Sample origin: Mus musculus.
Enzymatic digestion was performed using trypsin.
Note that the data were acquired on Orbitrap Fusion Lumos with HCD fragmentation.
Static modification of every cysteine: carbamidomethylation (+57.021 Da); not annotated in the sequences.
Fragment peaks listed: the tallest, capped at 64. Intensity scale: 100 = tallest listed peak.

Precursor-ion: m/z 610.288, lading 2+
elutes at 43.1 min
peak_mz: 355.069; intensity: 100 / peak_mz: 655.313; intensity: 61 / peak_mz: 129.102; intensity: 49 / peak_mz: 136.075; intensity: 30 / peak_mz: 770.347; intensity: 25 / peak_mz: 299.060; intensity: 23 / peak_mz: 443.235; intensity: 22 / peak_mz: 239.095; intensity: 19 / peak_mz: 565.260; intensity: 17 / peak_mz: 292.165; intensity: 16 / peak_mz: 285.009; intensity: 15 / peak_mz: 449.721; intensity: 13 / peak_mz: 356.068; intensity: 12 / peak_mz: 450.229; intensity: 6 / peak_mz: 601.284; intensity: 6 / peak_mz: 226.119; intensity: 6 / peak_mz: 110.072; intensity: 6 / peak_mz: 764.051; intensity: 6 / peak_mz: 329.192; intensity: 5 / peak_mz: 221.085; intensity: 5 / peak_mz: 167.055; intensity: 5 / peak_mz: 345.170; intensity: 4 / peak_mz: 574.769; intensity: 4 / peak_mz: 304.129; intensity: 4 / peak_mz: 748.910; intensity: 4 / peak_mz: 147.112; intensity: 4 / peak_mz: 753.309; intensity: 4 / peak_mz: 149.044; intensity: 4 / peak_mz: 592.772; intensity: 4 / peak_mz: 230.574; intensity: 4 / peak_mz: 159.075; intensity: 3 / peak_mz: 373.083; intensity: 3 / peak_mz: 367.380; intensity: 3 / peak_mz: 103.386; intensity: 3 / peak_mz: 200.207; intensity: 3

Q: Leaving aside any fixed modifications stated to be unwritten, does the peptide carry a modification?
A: No.

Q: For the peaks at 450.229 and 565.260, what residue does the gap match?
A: Difference 115.031, in line with aspartate (D) (residue mass 115.027).

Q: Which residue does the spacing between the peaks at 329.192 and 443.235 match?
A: The residue matching the gap of 114.043 is asparagine (N), residue mass 114.043.

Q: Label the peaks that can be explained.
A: y3 +PGR (329.192), y4 +N (443.235), y6 +PD (655.313), y7 +D (770.347), y8++ +K (449.721), y10++ +SY (574.769), b2 +AS (159.075), b4 +YK (450.229), b5 +D (565.260), y7-NH3 (753.309), b3-H2O (304.129), prec-H2O++ (601.284), int. YK (292.165), imm. Y (136.075)

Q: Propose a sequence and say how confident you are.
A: ASYKDPDNPGR
Confidence in the match: 0.99

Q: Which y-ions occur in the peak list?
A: y3, y4, y6, y7, y8 and y10.

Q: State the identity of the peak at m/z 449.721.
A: The signal at m/z 449.721 is annotated y8++: the last 8 residues (KDPDNPGR), charge 2+.

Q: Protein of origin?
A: Histone acetyltransferase KAT6B (Kat6b, Q8BRB7), residues 69 to 79.

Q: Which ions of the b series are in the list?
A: b2, b4 and b5.